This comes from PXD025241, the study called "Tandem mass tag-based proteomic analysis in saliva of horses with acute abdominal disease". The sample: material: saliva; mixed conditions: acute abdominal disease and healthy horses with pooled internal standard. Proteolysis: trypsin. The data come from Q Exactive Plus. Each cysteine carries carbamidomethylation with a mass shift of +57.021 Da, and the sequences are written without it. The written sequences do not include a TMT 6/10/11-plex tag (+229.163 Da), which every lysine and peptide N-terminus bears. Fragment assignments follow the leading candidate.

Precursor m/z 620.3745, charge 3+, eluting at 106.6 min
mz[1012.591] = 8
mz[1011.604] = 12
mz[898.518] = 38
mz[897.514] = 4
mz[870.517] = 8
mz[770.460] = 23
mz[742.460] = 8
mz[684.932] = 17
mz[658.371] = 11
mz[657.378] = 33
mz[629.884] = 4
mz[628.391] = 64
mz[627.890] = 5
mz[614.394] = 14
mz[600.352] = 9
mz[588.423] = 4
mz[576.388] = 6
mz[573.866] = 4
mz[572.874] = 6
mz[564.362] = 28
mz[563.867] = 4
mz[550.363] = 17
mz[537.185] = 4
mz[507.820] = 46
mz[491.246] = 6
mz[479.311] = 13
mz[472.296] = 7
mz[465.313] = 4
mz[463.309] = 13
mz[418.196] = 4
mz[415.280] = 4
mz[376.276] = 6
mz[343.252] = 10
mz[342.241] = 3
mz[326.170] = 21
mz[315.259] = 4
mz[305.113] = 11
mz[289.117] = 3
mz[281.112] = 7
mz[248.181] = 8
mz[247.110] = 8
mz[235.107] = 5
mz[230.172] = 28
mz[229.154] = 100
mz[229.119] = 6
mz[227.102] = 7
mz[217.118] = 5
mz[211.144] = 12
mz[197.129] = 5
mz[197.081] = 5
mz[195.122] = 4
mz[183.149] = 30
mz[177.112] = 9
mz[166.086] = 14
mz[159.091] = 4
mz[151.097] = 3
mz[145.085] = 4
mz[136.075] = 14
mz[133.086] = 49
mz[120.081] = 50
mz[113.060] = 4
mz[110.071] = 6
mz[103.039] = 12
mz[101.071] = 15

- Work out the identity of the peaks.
  101.07 -> Imm-Q | 120.08 -> Imm-F | 166.09 -> y1 | 281.11 -> y2 | 326.17 -> int PLD | 342.24 -> b2-NH3 2+ | 415.28 -> b3 2+ | 479.31 -> b4 2+ | 491.25 -> y4 | 507.82 -> b5 2+ | 564.36 -> b6 2+ | 628.39 -> b7 2+ | 684.93 -> b8 2+

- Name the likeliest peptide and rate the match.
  {"KLEQGIQLPLDF": "99%"}